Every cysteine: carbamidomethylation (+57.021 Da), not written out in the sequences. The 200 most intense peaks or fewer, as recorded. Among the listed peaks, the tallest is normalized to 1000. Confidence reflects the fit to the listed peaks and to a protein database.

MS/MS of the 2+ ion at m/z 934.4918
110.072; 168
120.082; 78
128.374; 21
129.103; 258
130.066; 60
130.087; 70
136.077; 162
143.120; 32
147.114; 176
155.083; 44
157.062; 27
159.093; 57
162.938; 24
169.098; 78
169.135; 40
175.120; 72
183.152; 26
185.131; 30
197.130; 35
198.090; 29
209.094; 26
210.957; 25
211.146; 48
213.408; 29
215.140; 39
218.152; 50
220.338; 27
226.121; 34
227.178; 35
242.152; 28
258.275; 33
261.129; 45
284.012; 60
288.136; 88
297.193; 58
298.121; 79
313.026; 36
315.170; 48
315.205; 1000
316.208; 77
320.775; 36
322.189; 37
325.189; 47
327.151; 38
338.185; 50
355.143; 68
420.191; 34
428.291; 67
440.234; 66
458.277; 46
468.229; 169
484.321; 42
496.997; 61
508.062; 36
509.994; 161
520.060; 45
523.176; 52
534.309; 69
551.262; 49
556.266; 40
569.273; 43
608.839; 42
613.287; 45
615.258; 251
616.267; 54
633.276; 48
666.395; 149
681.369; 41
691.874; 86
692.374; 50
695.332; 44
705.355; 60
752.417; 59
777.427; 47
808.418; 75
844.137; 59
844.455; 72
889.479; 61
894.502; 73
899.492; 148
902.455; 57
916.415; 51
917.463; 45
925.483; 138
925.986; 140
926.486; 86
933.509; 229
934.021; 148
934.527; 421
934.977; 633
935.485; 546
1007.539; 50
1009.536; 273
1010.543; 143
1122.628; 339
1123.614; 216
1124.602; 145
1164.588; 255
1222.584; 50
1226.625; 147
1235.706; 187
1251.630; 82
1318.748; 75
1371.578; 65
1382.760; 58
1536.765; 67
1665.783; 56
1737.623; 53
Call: EWGLM(ox)ILDEVHTIPAK
Assignment confidence: very strong
Monoisotopic mass: 1866.9550 Da
Precursor mass error: +7.5 ppm
Taxon: Homo sapiens
Measured neutral mass: 1866.969 Da
Order not fixed by the main ion series: E1-L4, E9-V10, H11-T12
Fragment matches:
110.07: imm. H
129.10: y1-H2O
130.09: y1-NH3
147.11: y1
159.09: imm. W
169.10: internal-PA
183.15: internal-IP-CO
197.13: internal-TI-H2O
211.15: internal-IP
215.14: internal-TI
218.15: y2
227.18: internal-IL
261.13: internal-LM(ox)
288.14: a2
297.19: y3-H2O
298.12: b2-H2O
315.21: y3
316.21: y3 isotope
338.19: internal-VHT
355.14: b3-H2O
428.29: y4
468.23: b4-H2O
569.27: b5-CH4SO
615.26: b5-H2O
616.27: b5-H2O isotope
633.28: b5
666.40: y6
691.87: y12++
692.37: y12++ isotope
894.50: y8
925.48: precursor-H2O++
925.99: precursor-H2O++ isotope
926.49: precursor-H2O++ 2nd isotope
1009.54: y9
1010.54: y9 isotope
1122.63: y10
1235.71: y11
1318.75: y12-CH4SO
1382.76: y12

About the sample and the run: The sample was taken from Homo sapiens. Fragmentation by HCD.